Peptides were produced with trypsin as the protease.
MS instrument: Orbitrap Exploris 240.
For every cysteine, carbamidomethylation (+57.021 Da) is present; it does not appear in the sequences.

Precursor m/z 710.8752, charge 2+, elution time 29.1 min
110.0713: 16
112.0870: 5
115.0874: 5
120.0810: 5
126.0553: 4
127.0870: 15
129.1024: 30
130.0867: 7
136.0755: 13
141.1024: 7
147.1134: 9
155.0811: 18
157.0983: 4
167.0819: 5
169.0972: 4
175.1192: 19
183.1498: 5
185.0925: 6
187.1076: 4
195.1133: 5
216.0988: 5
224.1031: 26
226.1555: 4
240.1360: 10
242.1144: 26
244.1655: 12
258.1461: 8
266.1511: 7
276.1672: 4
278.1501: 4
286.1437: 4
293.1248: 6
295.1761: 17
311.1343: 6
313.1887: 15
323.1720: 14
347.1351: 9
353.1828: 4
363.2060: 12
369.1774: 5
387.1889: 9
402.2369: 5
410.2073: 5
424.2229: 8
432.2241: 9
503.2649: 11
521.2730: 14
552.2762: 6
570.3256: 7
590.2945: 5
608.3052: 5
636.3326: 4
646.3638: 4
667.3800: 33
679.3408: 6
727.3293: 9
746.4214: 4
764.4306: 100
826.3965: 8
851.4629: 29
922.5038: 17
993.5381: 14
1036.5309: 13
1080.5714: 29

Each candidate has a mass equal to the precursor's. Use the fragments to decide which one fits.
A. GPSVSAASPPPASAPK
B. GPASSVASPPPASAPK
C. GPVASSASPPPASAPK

Answer A: GPSVSAASPPPASAPK. How many b and y ions does each candidate match? 12 for A, 9 for B and 9 for C.

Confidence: confident, 99%
Interpreted peaks: 147.1134 y(1) | 244.1655 y(2) | 402.2369 y(4) | 570.3256 y(6) | 667.3800 y(7) | 764.4306 y(8) | 851.4629 y(9) | 922.5038 y(10) | 993.5381 y(11) | 1080.5714 y(12) | 155.0811 b(2) | 242.1144 b(3) | 129.1024 y(1)-H2O | 130.0867 y(1)-NH3 | 226.1555 y(2)-H2O | 746.4214 y(8)-H2O | 224.1031 b(3)-H2O | 323.1720 b(4)-H2O | 410.2073 b(5)-H2O | 552.2762 b(7)-H2O | 127.0870 a(2) | 141.1024 internal-PA-CO | 157.0983 internal-PS-CO | 167.0819 internal-PS-H2O | 169.0972 internal-PA | 185.0925 internal-PS | 187.1076 internal-SV | 195.1133 internal-PP | 240.1360 internal-VSA-H2O | 258.1461 internal-VSA | 266.1511 internal-PPA | 353.1828 internal-ASPP | 363.2060 internal-PPPA | 424.2229 internal-PPASA | 521.2730 internal-PPPASA